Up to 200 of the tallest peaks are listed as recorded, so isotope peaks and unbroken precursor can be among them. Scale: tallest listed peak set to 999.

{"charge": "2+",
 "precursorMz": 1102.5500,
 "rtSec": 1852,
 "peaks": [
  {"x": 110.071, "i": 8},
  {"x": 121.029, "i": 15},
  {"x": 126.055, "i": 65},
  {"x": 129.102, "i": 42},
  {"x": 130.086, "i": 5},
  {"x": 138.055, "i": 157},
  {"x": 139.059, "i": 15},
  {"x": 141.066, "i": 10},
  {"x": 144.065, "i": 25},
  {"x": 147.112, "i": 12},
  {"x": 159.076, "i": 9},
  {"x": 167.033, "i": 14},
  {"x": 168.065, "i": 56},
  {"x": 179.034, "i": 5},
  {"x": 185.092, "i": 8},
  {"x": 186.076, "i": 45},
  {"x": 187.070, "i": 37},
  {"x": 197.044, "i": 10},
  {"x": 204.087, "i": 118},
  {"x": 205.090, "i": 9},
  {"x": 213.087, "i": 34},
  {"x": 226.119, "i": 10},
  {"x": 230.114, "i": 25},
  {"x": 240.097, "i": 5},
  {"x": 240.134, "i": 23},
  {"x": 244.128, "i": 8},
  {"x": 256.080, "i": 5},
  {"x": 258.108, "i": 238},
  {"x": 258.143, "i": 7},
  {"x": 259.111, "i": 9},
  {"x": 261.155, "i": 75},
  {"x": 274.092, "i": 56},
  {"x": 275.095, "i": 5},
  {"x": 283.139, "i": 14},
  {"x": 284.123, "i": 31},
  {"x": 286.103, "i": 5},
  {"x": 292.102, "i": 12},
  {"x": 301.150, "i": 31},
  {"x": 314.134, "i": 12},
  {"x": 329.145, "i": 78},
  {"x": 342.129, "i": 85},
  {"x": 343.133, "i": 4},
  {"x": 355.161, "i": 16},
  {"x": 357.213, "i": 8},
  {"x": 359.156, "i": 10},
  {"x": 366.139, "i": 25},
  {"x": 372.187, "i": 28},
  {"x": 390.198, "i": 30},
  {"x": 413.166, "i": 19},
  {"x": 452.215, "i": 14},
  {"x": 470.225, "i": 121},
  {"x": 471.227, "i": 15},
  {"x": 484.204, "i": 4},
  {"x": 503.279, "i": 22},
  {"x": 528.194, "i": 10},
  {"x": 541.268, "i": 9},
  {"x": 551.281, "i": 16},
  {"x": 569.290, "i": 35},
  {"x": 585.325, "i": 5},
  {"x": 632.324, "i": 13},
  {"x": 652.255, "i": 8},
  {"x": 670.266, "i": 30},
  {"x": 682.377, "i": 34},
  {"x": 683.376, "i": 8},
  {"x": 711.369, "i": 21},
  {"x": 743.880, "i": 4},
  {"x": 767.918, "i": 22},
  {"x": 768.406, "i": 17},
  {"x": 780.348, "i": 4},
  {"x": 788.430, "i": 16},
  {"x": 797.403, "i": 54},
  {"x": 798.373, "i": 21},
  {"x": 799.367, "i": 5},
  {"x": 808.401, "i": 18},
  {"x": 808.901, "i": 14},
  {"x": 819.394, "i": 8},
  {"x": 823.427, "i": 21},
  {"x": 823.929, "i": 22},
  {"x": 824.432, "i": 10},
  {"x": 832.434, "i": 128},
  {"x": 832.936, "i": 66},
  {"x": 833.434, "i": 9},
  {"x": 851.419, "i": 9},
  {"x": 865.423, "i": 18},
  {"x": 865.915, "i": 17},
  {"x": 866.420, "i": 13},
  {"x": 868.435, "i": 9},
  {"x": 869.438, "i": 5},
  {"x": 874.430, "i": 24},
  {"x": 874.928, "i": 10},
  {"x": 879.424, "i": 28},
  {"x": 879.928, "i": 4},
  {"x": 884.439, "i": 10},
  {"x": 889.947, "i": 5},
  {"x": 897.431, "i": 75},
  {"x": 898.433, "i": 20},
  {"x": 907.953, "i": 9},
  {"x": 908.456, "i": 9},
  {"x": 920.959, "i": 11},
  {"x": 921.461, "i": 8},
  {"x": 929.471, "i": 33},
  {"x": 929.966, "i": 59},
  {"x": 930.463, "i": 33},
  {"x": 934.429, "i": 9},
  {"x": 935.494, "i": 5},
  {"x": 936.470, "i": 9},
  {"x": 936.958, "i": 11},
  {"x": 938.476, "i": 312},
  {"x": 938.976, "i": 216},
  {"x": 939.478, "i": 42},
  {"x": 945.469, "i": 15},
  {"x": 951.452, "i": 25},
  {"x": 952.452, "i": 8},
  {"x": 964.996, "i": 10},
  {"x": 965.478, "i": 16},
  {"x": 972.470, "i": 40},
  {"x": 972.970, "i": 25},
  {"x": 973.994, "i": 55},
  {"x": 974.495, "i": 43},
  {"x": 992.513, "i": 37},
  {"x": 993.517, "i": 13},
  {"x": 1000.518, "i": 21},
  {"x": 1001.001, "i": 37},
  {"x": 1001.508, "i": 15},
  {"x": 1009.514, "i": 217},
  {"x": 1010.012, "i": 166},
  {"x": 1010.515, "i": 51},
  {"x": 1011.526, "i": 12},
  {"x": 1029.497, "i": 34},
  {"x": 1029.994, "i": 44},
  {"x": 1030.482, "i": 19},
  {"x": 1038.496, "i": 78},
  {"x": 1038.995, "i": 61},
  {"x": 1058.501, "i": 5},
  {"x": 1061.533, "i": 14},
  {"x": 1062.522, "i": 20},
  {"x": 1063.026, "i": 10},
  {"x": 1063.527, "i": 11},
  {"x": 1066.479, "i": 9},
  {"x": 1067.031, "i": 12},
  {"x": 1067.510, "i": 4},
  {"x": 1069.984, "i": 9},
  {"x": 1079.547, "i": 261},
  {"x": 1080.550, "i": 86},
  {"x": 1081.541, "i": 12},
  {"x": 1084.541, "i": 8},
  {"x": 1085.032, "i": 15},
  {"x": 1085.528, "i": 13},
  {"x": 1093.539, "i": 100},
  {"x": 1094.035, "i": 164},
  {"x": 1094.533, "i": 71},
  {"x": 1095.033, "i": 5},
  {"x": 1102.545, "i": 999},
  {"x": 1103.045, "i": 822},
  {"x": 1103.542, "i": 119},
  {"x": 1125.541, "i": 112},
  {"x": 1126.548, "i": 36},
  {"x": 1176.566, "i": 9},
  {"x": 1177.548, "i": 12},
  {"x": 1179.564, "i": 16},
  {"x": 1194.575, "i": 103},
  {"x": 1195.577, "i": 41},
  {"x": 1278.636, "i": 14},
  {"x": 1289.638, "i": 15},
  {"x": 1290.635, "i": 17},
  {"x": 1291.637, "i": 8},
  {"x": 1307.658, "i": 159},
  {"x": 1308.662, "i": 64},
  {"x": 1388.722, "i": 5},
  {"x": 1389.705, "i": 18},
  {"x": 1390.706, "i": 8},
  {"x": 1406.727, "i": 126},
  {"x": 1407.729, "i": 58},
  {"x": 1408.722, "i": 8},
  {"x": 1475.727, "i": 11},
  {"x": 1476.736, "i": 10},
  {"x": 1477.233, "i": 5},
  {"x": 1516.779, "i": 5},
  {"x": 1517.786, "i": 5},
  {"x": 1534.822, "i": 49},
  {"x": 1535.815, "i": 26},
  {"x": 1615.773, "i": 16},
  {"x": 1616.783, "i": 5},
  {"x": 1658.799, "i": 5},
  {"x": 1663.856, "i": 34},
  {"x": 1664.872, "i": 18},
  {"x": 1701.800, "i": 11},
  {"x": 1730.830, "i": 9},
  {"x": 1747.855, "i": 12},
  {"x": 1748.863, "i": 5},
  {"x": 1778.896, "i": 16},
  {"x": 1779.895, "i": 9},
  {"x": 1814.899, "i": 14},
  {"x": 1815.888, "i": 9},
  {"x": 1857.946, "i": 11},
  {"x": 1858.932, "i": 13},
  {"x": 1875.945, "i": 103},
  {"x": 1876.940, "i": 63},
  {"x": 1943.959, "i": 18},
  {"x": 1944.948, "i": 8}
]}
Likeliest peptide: ADAAPDEKVLDSGFREIENK - very strong, 99%
Molecular formula: C94H150N26O35
Precursor mass error: +4.4 ppm
Protein: Polymeric immunoglobulin receptor (PIGR, P01833)
Location: 578-597
Taxon: Homo sapiens
Measured neutral mass: 2203.085 Da
Residues whose order the peaks leave open: none
Labelled peaks:
147.11: y1 +K
261.16: y2 +N
390.20: y3 +E
503.28: y4 +I
632.32: y5 +E
788.43: y6 +R
935.49: y7 +F
992.51: y8 +G
1079.55: y9 +S
1194.58: y10 +D
1307.66: y11 +L
1406.73: y12 +V
1534.82: y13 +K
767.92: y13^2+
1663.86: y14 +E
832.43: y14^2+
1778.90: y15 +D
889.95: y15^2+
1875.95: y16 +P
938.48: y16^2+
973.99: y17^2+ +A
1009.51: y18^2+ +A
1067.03: y19^2+ +D
187.07: b2 +AD
258.11: b3 +A
329.15: b4 +A
670.27: b7 +PDE
897.43: b9 +KV
1125.54: b11 +LD
1701.80: b16
1814.90: b17 +I
907.95: b17^2+
972.47: b18^2+ +E
1029.50: b19^2+ +N
129.10: y1-18
130.09: y1-17
244.13: y2-17
372.19: y3-18
1061.53: y9-18
1062.52: y9-17
1176.57: y10-18
1177.55: y10-17
1289.64: y11-18
1290.64: y11-17
1388.72: y12-18
1389.71: y12-17
1517.79: y13-17
823.43: y14-18^2+
1857.95: y16-18
929.47: y16-18^2+
929.97: y16-17^2+
965.00: y17-18^2+
965.48: y17-17^2+
1000.52: y18-18^2+
1001.00: y18-17^2+
240.10: b3-18
652.26: b7-18
780.35: b8-18
879.42: b9-18
159.08: a2
230.11: a3
301.15: a4
869.44: a9
1093.54: precursor-18^2+
1094.04: precursor-17^2+
1102.55: precursor^2+
185.09: int. PD-28
213.09: int. PD
240.13: int. AAP
258.14: int. EK
284.12: int. APD
342.13: int. PDE
355.16: int. DAAP
357.21: int. EKV
413.17: int. APDE
470.23: int. PDEK
569.29: int. PDEKV
682.38: int. PDEKVL
259.11: b3 isotope
343.13: int. PDE isotope
471.23: int. PDEK isotope
683.38: int. PDEKVL isotope
823.93: y14-18^2+ isotope
824.43: y14-18^2+ 2nd isotope
832.94: y14^2+ isotope
833.43: y14^2+ 2nd isotope
898.43: b9 isotope
908.46: b17^2+ isotope
930.46: y16-17^2+ isotope
938.98: y16^2+ isotope
939.48: y16^2+ 2nd isotope
972.97: b18^2+ isotope
974.50: y17^2+ isotope
993.52: y8 isotope
1001.51: y18-17^2+ isotope
1010.01: y18^2+ isotope
1010.52: y18^2+ 2nd isotope
1029.99: b19^2+ isotope
1063.53: y9-17 isotope
1080.55: y9 isotope
1094.53: precursor-17^2+ isotope
1095.03: precursor-17^2+ 2nd isotope
1103.05: precursor^2+ isotope
1103.54: precursor^2+ 2nd isotope
1126.55: b11 isotope
1195.58: y10 isotope
1291.64: y11-17 isotope
1308.66: y11 isotope
1390.71: y12-17 isotope
1407.73: y12 isotope
1408.72: y12 2nd isotope
1535.82: y13 isotope
1664.87: y14 isotope
1779.90: y15 isotope
1815.89: b17 isotope
1876.94: y16 isotope

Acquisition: The specimen is from Homo sapiens. The sample: material: urine; clinical group: healthy; extract: protein fraction (ultrafiltration retentate, digested); fraction: fraction 6; method: LC-MS/MS, Q Exactive. Dissociation method: HCD.